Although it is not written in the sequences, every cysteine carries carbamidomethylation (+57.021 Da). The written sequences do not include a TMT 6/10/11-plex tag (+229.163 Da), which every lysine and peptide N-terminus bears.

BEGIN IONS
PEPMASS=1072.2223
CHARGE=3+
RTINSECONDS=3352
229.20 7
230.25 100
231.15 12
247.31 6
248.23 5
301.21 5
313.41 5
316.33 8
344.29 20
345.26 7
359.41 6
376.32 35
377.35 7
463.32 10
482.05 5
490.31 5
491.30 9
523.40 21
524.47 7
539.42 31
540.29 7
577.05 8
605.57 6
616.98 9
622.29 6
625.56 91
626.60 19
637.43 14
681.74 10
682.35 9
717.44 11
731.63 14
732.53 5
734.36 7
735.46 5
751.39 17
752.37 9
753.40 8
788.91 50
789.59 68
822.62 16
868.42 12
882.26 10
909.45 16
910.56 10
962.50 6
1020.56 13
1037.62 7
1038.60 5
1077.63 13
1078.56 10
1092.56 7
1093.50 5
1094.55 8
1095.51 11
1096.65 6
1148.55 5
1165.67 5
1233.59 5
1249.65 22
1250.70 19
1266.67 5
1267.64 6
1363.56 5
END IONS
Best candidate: NFNKDGDLVDWWTQQSANNFK, 0.99
Elemental formula: C137[13C]12H219N34[15N]3O42 | Calculated monoisotopic mass: 3213.6452 Da | Intensity explained: 59% | Bonds covered: 18 of 20 | Protein's organism: Mus musculus | Observed mass: 3213.645 Da
Labelled peaks: a1 = 316.33 | b1 = 344.29 | y1 = 376.32 | y1+i = 377.35 | a2 = 463.32 | b4^2 = 482.05 | b2 = 491.30 | y2 = 523.40 | y2+i = 524.47 | b5^2 = 539.42 | b7^2 = 625.56 | y3 = 637.43 | b8^2 = 682.35 | b9^2 = 731.63 | y4-NH3 = 734.36 | y4 = 751.39 | y4+i = 752.37 | b10^2 = 788.91 | y5 = 822.62 | y12-H2O^2 = 868.42 | b11^2 = 882.26 | y6 = 909.45 | y6+i = 910.56 | b4 = 962.50 | y7-NH3 = 1020.56 | y7 = 1037.62 | y7+i = 1038.60 | b5 = 1077.63 | b5+i = 1078.56 | y8-NH3 = 1148.55 | y8 = 1165.67 | b7 = 1249.65 | b7+i = 1250.70 | y9 = 1266.67

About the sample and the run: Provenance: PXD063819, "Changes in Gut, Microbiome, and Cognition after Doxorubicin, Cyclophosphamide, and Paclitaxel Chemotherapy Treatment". Organism: Mus musculus. Peptides were generated by digestion with trypsin. Recorded on Orbitrap Eclipse. Fragment m/z values are accurate only to about 0.5.